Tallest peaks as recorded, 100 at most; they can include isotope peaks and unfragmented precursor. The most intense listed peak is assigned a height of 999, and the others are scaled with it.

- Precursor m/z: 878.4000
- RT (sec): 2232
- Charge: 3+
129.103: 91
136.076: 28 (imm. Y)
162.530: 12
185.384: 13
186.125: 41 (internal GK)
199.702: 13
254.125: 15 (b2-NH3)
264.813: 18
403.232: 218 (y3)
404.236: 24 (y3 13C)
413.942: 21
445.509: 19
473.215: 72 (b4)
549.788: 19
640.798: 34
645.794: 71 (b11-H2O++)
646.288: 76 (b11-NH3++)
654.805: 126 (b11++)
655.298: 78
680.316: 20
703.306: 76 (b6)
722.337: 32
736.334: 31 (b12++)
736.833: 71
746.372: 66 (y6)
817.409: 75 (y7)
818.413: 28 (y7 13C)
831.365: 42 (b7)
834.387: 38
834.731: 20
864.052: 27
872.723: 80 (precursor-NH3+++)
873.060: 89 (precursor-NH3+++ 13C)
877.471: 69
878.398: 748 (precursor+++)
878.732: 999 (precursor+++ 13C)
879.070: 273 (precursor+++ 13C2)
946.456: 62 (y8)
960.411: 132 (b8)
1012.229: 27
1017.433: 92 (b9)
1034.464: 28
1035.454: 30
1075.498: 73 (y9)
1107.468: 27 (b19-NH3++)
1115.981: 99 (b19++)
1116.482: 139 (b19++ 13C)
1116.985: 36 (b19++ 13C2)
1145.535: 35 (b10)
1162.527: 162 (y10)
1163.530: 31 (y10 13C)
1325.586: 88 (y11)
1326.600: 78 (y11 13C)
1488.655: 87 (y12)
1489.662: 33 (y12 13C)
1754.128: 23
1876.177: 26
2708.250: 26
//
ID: NRSDTEQEGKYYSEEAEVDLRD - 99%
Bond coverage: 13 of 21
Protein's organism: Homo sapiens
Neutral mass: 2632.178 Da
Order taken from the database: N1-D4, T5-E6, E17-D19, L20-D22

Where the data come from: The biological material was derived from Homo sapiens. Peptide fragmentation: HCD.